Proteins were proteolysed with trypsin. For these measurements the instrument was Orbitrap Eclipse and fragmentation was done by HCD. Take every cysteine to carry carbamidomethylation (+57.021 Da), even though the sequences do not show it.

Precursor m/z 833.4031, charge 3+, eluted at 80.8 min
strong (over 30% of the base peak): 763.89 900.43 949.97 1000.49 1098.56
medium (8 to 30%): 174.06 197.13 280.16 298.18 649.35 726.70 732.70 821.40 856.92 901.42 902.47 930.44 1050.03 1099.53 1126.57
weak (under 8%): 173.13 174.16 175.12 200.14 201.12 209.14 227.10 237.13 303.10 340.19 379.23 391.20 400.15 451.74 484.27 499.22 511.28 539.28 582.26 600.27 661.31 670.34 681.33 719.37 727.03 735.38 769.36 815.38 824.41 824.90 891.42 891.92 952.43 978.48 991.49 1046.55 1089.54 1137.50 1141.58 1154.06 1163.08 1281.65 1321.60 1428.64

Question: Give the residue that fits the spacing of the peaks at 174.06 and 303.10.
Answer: With a residue mass of 129.04, glutamate (E) matches the gap of 129.04.

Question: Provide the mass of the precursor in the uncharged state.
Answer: With 1.00728 as the proton mass, (m/z − 1.00728) × 3 = 2497.187 Da.

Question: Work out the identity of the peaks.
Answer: y1 +R at 175.12, y9 at 902.47, y9(2+) at 451.74, y12 +PAA at 1141.58, y13(2+) +R at 649.35, y15(2+) +GD at 735.38, y16(2+) +G at 763.89, y17(2+) +D at 821.40, y18(2+) +A at 856.92, y19(2+) +S at 900.43, y20(2+) +V at 949.97, y21(2+) +T at 1000.49, y22(2+) +V at 1050.03, y23(2+) +P at 1098.56, y23(3+) at 732.70, y24(2+) +E at 1163.08, b1 +(ac)-M at 174.06, b2 +E at 303.10, b3 +P at 400.15, b4 +V at 499.22, b5 +T at 600.27, y19-H2O(2+) at 891.42, y19-NH3(2+) at 891.92, y21-H2O(2+) at 991.49, y23-H2O(2+) at 1089.54, y24-H2O(2+) at 1154.06, b5-H2O at 582.26, b6-H2O at 681.33, VT-CO internal at 173.13, PV internal at 197.13, VT internal at 201.12, EP internal at 227.10, PVT-H2O internal at 280.16, PVT internal at 298.18, PVTVS internal at 484.27

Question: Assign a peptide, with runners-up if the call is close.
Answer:
1) (ac)-MEPVTVSADGGDRPAAPSGLSASQR - near certain